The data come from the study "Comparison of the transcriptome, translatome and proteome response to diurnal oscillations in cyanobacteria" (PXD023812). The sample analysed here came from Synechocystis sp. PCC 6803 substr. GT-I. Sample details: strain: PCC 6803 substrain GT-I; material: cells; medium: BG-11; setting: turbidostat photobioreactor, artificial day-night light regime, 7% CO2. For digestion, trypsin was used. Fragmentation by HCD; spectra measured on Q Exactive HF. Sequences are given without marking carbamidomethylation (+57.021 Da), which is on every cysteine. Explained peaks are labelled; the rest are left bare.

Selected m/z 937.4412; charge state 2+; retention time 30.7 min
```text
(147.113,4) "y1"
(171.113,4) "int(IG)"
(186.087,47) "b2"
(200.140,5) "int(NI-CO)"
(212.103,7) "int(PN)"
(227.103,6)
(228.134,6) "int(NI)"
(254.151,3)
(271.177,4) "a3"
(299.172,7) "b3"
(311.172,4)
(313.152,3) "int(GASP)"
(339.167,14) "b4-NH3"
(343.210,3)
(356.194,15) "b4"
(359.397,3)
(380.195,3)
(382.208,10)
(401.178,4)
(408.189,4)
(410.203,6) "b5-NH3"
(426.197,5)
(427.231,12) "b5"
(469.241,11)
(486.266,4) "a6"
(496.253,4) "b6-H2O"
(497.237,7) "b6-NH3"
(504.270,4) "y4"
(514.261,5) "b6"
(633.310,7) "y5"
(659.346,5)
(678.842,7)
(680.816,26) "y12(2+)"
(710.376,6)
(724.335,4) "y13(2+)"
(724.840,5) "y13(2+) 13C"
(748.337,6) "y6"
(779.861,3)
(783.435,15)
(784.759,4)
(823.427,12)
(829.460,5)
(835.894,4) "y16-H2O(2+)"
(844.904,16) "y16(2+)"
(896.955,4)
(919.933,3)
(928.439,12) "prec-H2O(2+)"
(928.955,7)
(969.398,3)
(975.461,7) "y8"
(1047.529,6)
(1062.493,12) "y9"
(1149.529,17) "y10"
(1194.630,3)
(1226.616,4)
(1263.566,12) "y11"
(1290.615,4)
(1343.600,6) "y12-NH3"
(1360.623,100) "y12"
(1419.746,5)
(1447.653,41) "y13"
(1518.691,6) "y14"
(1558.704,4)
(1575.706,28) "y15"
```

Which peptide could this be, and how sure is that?
* ANIGASPNSSNIDEEVEK | confident

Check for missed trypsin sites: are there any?
The peptide contains none.

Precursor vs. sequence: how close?
The calculated m/z is 937.4423, so the error is -1.2 ppm.

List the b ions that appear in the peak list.
b2, b3, b4, b5 and b6.

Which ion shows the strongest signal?
The peak at m/z 1360.623 belongs to y12, i.e. the last 12 residues (PNSSNIDEEVEK), charge 1+.